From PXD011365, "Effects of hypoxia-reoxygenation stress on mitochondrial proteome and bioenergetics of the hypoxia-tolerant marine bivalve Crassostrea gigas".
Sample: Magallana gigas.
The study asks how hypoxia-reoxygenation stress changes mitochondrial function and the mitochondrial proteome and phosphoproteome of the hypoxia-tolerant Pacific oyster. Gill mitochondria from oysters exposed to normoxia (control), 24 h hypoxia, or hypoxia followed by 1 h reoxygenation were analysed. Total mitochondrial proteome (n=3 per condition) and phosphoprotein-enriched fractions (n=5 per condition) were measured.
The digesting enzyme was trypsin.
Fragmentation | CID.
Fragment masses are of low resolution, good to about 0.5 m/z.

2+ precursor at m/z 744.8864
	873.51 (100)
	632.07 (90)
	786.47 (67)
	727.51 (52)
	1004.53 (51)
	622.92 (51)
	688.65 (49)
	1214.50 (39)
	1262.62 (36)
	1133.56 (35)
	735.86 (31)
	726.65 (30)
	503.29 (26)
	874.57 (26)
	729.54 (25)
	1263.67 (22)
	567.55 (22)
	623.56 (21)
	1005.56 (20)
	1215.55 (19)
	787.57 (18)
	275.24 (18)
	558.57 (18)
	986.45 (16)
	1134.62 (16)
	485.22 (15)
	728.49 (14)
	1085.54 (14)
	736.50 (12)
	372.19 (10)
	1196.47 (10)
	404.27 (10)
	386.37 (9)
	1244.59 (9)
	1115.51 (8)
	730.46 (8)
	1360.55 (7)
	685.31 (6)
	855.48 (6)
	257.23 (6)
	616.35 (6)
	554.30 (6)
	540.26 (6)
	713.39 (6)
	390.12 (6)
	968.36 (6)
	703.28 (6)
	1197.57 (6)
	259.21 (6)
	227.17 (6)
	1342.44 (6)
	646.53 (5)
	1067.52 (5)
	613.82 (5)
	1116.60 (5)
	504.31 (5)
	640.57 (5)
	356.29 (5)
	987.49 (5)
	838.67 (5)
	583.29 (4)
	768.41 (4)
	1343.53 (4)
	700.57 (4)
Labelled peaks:
275.24	y2+
404.27	y3+
503.29	y4+
729.54	y6+
786.47	y7+
873.51	y8+
1004.53	y9+
1133.56	y10+
567.55	y10++
1262.62	y11+
632.07	y11++
688.65	y12++
227.17	b2+
356.29	b3+
485.22	b4+
616.35	b5+
703.28	b6+
986.45	b9+
1085.54	b10+
1214.50	b11+
257.23	y2-H2O+
768.41	y7-H2O+
855.48	y8-H2O+
1115.51	y10-H2O+
1244.59	y11-H2O+
622.92	y11-H2O++
685.31	b6-H2O+
968.36	b9-H2O+
1067.52	b10-H2O+
735.86	precursor-H2O++
504.31	y4+ M+1
730.46	y6+ M+1
787.57	y7+ M+1
874.57	y8+ M+1
1005.56	y9+ M+1
1134.62	y10+ M+1
1215.55	b11+ M+1
1263.67	y11+ M+1
Peptide: ILEEMSGPEVEKK
Est. probability: 99%
Also possible: none found
Error: +2.8 ppm | Measured neutral mass: 1487.758 Da